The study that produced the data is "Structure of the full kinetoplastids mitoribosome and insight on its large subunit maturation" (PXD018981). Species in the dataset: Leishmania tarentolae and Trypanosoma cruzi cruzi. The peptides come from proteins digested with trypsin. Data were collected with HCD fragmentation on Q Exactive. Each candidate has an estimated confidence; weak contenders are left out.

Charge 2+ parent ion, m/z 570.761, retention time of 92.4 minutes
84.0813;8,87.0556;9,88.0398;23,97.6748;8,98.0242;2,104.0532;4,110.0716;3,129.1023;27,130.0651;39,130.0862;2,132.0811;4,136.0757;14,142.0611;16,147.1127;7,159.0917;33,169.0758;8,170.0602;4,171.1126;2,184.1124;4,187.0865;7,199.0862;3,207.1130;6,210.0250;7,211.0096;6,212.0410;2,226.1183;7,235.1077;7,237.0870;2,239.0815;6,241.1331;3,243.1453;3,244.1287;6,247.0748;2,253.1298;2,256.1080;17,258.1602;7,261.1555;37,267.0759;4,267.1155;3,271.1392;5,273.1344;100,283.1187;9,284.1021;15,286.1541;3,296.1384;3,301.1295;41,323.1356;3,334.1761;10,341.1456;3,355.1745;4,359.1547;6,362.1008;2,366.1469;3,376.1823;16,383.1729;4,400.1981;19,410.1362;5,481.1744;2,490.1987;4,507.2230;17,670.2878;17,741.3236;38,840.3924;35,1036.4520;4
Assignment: NWVAYMDNK
Chance of being right: 0.99
Modified residues: none; Matched intensity: 75%; Bond coverage: 7 of 8; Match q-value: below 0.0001; Order not fixed by the main ion series: N1-W2
Annotation:
K-NH3 immonium: 84.0813
a1: 87.0556
D immonium: 88.0398
M immonium: 104.0532
y1-H2O: 129.1023
y1-NH3: 130.0862
Y immonium: 136.0757
y1: 147.1127
W immonium: 159.0917
VA internal: 171.1126
AY-CO internal: 207.1130
AY internal: 235.1077
y2-H2O: 243.1453
y2-NH3: 244.1287
MD internal: 247.0748
WV-CO internal: 258.1602
y2: 261.1555
a2: 273.1344
b2-H2O: 283.1187
b2-NH3: 284.1021
WV internal: 286.1541
b2: 301.1295
VAY internal: 334.1761
y3-NH3: 359.1547
AYM internal: 366.1469
y3: 376.1823
b3-NH3: 383.1729
b3: 400.1981
YMD internal: 410.1362
AYMD internal: 481.1744
y4-NH3: 490.1987
y4: 507.2230
y5: 670.2878
y6: 741.3236
y7: 840.3924